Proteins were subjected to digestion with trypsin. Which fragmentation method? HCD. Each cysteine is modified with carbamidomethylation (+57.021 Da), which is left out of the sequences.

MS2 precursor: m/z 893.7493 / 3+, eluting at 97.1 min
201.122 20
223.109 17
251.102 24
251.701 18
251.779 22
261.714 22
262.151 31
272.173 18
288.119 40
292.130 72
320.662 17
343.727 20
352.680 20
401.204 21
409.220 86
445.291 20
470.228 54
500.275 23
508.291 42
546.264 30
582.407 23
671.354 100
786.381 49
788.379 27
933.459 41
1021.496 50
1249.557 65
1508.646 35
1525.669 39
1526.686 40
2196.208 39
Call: YSITDALVYQFEDNSFDYVFSR - 90%
Modified residues: none; Monoisotopic mass: 2678.2177 Da; Mass error: +3.1 ppm; Neutral mass: 2678.226 Da; Order taken from the database: Y1-S2, I3-Q10, F11-E12, D13-S15, S21-R22
What each peak is:
  671.354 y5
  409.220 y3
  292.130 YQ internal
  1249.557 y10
  786.381 y6
  508.291 y4
  933.459 y7
  288.119 TDA internal
  1525.669 y12
  1508.646 y12-NH3
  262.151 y2
  251.102 b2
  401.204 ITDA internal
  223.109 a2